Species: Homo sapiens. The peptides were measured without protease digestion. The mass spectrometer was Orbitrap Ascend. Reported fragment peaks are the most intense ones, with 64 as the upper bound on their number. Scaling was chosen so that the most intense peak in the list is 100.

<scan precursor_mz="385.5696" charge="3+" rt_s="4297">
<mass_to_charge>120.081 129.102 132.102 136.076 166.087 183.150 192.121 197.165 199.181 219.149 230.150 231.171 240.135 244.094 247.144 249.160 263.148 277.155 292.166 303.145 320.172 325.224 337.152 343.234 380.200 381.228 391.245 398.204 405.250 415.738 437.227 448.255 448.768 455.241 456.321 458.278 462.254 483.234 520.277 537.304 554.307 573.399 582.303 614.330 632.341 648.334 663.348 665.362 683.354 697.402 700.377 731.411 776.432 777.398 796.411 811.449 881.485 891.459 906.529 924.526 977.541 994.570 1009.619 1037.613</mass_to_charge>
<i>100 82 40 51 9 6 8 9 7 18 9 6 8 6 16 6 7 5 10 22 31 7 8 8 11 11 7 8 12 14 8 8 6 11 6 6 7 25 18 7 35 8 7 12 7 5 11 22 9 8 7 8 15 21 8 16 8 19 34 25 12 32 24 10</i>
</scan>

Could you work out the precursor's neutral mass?
Taking the proton mass 1.00728 off the m/z and then multiplying by 3 gives 1153.687 Da.

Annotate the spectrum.
- 231.171: y2 +LV
- 573.399: y5 +TKL
- 320.172: b2 +YR
- 483.234: b3 +Y
- 582.303: b4 +V
- 683.354: b5 +T
- 811.449: b6 +K
- 924.526: b7 +L
- 1037.613: b8 +L
- 303.145: b2-NH3
- 906.529: b7-H2O
- 455.241: a3
- 554.307: a4
- 1009.619: a8
- 325.224: int TKL-H2O
- 343.234: int TKL
- 456.321: int TKLL
- 136.076: immonium Y

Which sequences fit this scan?
YRYVTKLLV
Confidence in the match: 0.99
Further peaks fit a co-eluting peptide: KYIDQKFVL/3 at m/z 385.23, with y1 132.102, b2 292.166, b3 405.250, b4 520.277, b5 648.334, b6 776.432